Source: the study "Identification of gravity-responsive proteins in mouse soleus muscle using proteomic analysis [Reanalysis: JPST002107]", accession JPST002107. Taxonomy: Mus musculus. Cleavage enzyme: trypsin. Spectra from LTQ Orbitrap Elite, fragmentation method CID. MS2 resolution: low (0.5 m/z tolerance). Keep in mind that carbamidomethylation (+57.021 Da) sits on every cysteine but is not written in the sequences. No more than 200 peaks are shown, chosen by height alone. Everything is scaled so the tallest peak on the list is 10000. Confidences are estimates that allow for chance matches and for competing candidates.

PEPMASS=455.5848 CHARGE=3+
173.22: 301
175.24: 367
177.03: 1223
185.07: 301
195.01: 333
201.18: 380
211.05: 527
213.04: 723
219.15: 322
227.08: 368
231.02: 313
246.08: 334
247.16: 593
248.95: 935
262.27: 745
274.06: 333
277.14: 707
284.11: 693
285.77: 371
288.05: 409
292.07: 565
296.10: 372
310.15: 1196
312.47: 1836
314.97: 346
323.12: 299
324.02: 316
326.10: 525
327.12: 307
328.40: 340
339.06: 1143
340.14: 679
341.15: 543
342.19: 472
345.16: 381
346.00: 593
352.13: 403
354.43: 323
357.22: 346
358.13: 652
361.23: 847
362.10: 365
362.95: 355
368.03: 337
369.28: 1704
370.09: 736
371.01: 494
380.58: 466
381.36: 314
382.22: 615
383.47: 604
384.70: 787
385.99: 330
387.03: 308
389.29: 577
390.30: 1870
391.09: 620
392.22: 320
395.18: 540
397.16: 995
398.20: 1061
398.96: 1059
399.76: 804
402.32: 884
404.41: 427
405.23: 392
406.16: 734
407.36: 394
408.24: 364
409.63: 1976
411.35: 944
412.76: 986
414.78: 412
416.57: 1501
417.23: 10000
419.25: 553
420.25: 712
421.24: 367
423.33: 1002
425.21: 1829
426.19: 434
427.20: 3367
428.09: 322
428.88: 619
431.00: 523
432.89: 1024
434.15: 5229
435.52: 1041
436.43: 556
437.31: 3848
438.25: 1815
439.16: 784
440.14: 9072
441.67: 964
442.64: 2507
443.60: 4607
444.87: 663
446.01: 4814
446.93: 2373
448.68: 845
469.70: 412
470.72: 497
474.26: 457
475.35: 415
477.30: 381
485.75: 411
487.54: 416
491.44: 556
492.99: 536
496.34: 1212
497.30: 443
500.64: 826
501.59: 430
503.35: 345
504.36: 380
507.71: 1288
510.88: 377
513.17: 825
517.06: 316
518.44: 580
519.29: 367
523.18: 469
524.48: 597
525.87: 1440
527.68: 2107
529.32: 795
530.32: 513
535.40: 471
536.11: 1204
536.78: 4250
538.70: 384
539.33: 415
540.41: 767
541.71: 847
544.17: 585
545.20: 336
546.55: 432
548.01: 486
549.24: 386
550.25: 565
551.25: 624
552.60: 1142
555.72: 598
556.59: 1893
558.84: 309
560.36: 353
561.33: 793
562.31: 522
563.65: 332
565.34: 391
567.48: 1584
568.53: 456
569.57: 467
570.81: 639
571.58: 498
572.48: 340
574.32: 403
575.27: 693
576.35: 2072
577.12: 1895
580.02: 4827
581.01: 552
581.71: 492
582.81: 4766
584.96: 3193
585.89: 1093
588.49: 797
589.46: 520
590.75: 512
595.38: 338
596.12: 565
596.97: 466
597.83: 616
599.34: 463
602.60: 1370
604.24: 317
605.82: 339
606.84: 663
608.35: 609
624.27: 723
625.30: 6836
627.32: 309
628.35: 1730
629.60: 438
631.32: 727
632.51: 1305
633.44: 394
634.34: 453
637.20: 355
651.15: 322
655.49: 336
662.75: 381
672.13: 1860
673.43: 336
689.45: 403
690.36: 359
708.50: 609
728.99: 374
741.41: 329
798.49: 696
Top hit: unassigned